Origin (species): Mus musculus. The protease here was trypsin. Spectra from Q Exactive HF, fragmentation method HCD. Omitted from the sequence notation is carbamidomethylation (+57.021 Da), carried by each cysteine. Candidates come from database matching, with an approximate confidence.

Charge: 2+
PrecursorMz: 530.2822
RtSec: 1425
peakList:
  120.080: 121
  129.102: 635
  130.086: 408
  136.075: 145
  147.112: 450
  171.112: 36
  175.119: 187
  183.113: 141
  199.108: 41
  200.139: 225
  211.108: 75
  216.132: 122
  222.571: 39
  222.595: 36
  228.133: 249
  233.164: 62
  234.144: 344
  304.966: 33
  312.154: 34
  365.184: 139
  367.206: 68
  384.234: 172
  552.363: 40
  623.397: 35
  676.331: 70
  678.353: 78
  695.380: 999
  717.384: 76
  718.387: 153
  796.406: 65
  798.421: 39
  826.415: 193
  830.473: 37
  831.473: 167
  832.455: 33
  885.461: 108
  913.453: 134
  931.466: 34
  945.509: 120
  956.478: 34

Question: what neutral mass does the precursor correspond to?
First m/z − 1.00728, then × 2: 1058.550 Da.

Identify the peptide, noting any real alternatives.
NLRPVDMSK
How sure: secure

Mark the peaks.
695.38: b6 | 129.10: y1-H2O | 147.11: y1 | 130.09: y1-NH3 | 234.14: y2 | 228.13: b2 | 200.14: a2 | 826.42: b7 | 384.23: b3 | 365.18: y3 | 913.45: b8 | 216.13: y2-H2O | 945.51: y8 | 885.46: a8 | 678.35: b6-NH3 | 211.11: b2-NH3 | 676.33: y6 | 367.21: b3-NH3 | 798.42: a7 | 312.15: internal-PVD

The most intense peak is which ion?
The ion at m/z 695.380 is b6, corresponding to the first 6 residues (NLRPVD), charge 1+.

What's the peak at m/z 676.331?
Ion y6 is the peak at m/z 676.331: the last 6 residues (PVDMSK), charge 1+.

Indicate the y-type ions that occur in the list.
y1, y2, y3, y6 and y8.

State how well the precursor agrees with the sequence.
A theoretical m/z of 530.2844 puts the error at -4.2 ppm.